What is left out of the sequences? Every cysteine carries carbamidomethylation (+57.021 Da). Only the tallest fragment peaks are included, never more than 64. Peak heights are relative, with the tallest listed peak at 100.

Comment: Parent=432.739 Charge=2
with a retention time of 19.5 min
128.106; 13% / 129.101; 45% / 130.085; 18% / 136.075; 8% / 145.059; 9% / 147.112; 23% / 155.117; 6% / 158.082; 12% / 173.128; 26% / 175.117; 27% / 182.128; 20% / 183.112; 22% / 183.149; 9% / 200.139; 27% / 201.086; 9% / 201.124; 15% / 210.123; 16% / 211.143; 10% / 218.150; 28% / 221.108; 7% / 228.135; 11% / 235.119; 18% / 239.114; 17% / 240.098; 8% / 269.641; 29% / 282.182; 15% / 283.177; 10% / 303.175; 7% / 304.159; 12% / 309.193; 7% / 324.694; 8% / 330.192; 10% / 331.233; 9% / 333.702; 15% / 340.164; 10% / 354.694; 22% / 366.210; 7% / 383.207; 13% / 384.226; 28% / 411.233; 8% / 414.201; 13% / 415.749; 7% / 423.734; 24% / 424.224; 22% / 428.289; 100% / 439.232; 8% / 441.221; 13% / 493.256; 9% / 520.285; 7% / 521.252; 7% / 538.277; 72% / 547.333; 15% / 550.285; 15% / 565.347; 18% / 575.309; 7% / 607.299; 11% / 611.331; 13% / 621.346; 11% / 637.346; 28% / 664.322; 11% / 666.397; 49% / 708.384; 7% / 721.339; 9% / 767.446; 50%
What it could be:
#1 QVVPHER (99%)
Molecular formula: C37H61N13O11 | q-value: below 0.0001 | Protein: Laminin subunit alpha-5 (LAMA5, O15230) | Location: 1661-1667 | Organism: Homo sapiens | Neutral mass: 863.463 Da
Assigned peaks:
175.117 → y1
200.139 → a2
210.123 → b2-18
228.135 → b2
269.641 → y4^2
304.159 → y2
309.193 → b3-18
423.734 → parent-18^2
424.224 → parent-17^2
441.221 → y3
521.252 → y4-17
538.277 → y4
637.346 → y5

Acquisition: Origin (species): Homo sapiens. Proteolysis was carried out with trypsin. The instrument was Orbitrap Eclipse, and the fragmentation method was HCD.